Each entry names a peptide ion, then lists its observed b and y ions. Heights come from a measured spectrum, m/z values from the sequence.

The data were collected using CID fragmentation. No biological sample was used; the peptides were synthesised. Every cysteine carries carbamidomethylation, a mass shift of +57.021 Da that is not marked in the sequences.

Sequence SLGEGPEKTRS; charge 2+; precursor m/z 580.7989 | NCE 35
201.123	80	b2
258.145	80	b3
262.151	40	y2
359.198	90	y6^2+
363.199	140	y3
387.187	350	b4
399.703	20	b8^2+
444.209	20	b5
452.230	130	y8^2+
480.741	999	y9^2+
491.294	200	y4
528.278	270	b10^2+
537.283	579	y10^2+
541.262	90	b6
620.336	40	y5
670.304	80	b7
717.389	320	y6
774.410	739	y7
798.399	30	b8
899.447	20	b9
903.453	50	y8
960.474	380	y9

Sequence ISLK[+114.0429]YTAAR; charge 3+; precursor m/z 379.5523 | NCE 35
159.100	30	y3^2+
175.119	30	y1
201.123	210	b2
209.624	240	y4^2+
246.156	390	y2
278.676	470	b4^2+
291.156	360	y5^2+
314.207	60	b3
317.193	999	y3
360.208	480	b5^2+
410.732	759	b6^2+
412.225	80	y6^2+
418.241	639	y4
446.250	270	b7^2+
468.767	460	y7^2+
481.769	30	b8^2+
512.283	320	y8^2+
556.345	180	b4
581.304	210	y5
719.409	120	b5
820.456	10	b6

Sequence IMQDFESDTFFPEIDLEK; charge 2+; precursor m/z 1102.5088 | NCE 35
389.239	20	y3
488.217	10	b4
504.266	100	y4
617.350	70	y5
635.286	30	b5
746.393	20	y6
764.328	70	b6
843.446	999	y7
851.360	20	b7
966.387	90	b8
980.447	130	y16^2+
990.514	689	y8
1067.435	90	b9
1137.583	140	y9
1214.503	300	b10
1238.630	160	y10
1353.657	110	y11
1361.572	480	b11
1440.689	240	y12
1458.625	20	b12
1569.732	80	y13
1587.667	10	b13
1700.751	70	b14
1716.800	40	y14
1815.778	10	b15
1831.827	50	y15

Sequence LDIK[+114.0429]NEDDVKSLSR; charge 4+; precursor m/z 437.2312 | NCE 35
229.118	150	b2
230.482	10	y6^3+
231.637	20	y4^2+
262.151	30	y2
292.674	140	b4^2+
295.685	30	y5^2+
342.202	60	b3
345.219	619	y6^2+
349.695	40	b5^2+
375.235	20	y3
388.195	60	y10^3+
402.732	140	y7^2+
414.217	70	b6^2+
428.886	120	b10^3+
457.897	10	b11^3+
460.246	450	y8^2+
462.267	130	y4
468.907	250	y11^3+
471.730	60	b7^2+
506.602	999	y12^3+
524.767	180	y9^2+
529.243	280	b8^2+
544.944	679	y13^3+
581.789	410	y10^2+
584.340	60	b4
590.362	20	y5
642.825	10	b10^2+
698.383	20	b5
702.857	20	y11^2+
742.883	20	b12^2+

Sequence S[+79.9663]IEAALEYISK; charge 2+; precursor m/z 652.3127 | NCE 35
234.145	310	y2
281.090	150	b2
320.171	70	y5^2+
347.229	230	y3
376.713	40	y6^2+
410.132	300	b3
412.232	30	y7^2+
481.169	300	b4
510.292	759	y4
512.271	200	y9^2+
552.207	390	b5
568.814	200	y10^2+
639.335	949	y5
665.291	100	b6
752.419	999	y6
794.333	130	b7
823.456	689	y7
894.493	649	y8
957.396	50	b8
1023.536	400	y9
1070.481	160	b9
1136.620	10	y10
1157.513	150	b10

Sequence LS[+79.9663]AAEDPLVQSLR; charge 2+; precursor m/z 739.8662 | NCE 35
281.090	10	b2
288.203	20	y2
352.127	10	b3
375.235	130	y3
423.164	40	b4
503.294	450	y4
528.788	30	y9^2+
552.207	100	b5
599.825	150	y11^2+
602.362	430	y5
667.233	290	b6
683.324	20	y12^2+
715.446	40	y6
812.499	999	y7
877.370	20	b8
927.526	519	y8
976.439	80	b9
1056.568	160	y9
1104.497	40	b10
1127.605	60	y10
1198.643	40	y11
1304.613	10	b12

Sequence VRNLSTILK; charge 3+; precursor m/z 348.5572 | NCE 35
147.113	285	y1
185.614	143	b3^2+
187.144	143	y3^2+
237.668	285	y4^2+
242.156	428	b4^2+
260.197	428	y2
281.184	285	y5^2+
285.672	571	b5^2+
370.220	285	b3
373.281	571	y3
449.279	285	b8^2+
472.798	143	y8^2+
474.329	999	y4
483.304	571	b4
561.361	571	y5

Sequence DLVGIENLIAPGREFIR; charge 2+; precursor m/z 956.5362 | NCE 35
385.208	20	b4
435.271	30	y3
564.314	20	y4
586.351	20	y10^2+
627.335	20	b6
643.372	220	y11^2+
707.894	10	y12^2+
739.404	10	b14^2+
741.378	10	b7
764.436	10	y13^2+
777.437	20	y6
792.946	40	y14^2+
812.938	60	b15^2+
842.481	70	y15^2+
854.462	50	b8
874.489	80	y7
899.023	999	y16^2+
945.526	50	y8
1038.583	10	b10
1058.611	20	y9
1285.738	20	y11
1348.758	30	b13
1477.801	40	b14
1624.869	10	b15
1737.953	60	b16

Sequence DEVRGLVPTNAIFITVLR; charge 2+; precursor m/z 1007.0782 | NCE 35
500.246	30	b4
576.804	30	b11^2+
670.352	20	b6
748.472	20	y6
757.459	10	y14^2+
769.420	100	b7
835.509	30	y15^2+
861.556	20	y7
863.480	20	b16^2+
885.043	999	y16^2+
932.593	30	y8
949.565	689	y17^2+
967.521	30	b9
1046.636	10	y9
1152.601	30	b11
1244.736	320	y11
1265.685	50	b12
1343.805	50	y12
1412.753	20	b13
1456.889	20	y13
1513.910	100	y14
1525.837	20	b14
1839.037	30	b17

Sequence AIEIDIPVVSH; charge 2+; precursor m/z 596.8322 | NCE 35
185.128	90	b2
243.109	80	y2
314.171	280	b3
342.177	30	y3
427.255	190	b4
440.250	20	y8^2+
441.246	40	y4
504.772	330	y9^2+
538.298	999	y5
542.282	250	b5
561.314	60	y10^2+
651.382	220	y6
655.366	430	b6
752.419	20	b7
766.409	749	y7
851.487	30	b8
879.493	470	y8
950.556	30	b9
1008.536	350	y9
1037.588	50	b10

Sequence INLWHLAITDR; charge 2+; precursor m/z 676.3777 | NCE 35
228.134	160	b2
288.161	10	y5^2+
290.146	30	y2
341.218	170	b3
344.703	40	y6^2+
389.224	20	b6^2+
391.194	170	y3
413.233	210	y7^2+
481.285	20	b8^2+
504.278	200	y4
506.272	200	y8^2+
527.298	120	b4
562.814	509	y9^2+
575.315	579	y5
589.322	50	b10^2+
619.836	480	y10^2+
664.357	290	b5
688.399	559	y6
777.441	300	b6
825.458	999	y7
848.478	180	b7
961.562	160	b8
1011.537	470	y8
1062.609	20	b9
1124.621	130	y9
1177.636	120	b10
1238.664	10	y10

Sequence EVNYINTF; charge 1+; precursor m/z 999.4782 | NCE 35
343.161	70	b3
381.177	10	y3
494.261	60	y4
506.225	500	b4
619.309	999	b5
657.324	100	y5
733.352	310	b6
771.367	210	y6
834.399	749	b7

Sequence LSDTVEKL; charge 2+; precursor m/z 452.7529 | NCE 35
132.102	30	y1
201.123	320	b2
260.197	140	y2
316.150	90	b3
387.206	130	b7^2+
389.239	240	y3
396.211	50	y7^2+
417.198	140	b4
488.308	200	y4
516.266	130	b5
589.356	210	y5
645.309	170	b6
704.383	999	y6
773.404	290	b7
791.415	350	y7

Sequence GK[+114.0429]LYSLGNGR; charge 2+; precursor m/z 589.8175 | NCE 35
175.119	10	y1
232.140	50	y2
258.648	10	y5^2+
300.167	240	b2
346.183	90	y3
388.719	60	b6^2+
403.205	519	y4
413.251	460	b3
417.229	30	b7^2+
440.238	10	y8^2+
474.251	40	b8^2+
502.762	30	b9^2+
516.289	260	y5
561.307	160	y9^2+
576.314	370	b4
603.321	669	y6
663.346	130	b5
766.384	999	y7
776.430	330	b6
833.452	70	b7
879.468	909	y8
947.495	60	b8
1004.516	30	b9